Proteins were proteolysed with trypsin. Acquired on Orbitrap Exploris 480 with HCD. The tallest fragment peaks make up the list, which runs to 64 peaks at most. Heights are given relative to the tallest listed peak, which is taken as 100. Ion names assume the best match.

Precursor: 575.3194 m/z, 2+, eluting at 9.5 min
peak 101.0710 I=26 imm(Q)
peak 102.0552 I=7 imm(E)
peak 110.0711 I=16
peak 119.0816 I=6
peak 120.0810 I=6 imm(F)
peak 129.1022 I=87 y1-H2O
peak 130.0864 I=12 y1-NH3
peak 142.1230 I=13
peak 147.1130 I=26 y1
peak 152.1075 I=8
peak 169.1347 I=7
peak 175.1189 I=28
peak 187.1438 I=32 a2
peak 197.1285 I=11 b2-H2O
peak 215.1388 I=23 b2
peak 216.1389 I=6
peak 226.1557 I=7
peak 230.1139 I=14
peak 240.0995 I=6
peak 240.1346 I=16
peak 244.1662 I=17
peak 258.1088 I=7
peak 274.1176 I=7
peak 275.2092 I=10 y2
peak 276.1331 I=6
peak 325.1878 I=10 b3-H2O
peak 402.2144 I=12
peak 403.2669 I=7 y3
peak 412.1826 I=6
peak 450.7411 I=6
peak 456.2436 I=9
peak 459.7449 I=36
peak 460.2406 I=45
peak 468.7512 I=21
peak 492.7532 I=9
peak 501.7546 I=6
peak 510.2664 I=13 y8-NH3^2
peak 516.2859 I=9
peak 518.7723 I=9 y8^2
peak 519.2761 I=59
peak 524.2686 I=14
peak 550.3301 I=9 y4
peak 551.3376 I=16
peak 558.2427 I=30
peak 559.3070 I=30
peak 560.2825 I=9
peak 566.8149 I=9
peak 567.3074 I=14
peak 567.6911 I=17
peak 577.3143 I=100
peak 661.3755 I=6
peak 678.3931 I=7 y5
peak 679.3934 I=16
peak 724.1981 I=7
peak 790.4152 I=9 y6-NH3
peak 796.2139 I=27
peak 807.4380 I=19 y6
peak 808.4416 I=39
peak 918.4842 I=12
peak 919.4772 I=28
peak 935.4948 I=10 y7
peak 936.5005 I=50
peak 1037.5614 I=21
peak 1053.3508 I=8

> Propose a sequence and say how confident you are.
LTQEQFQKK
ID confidence: high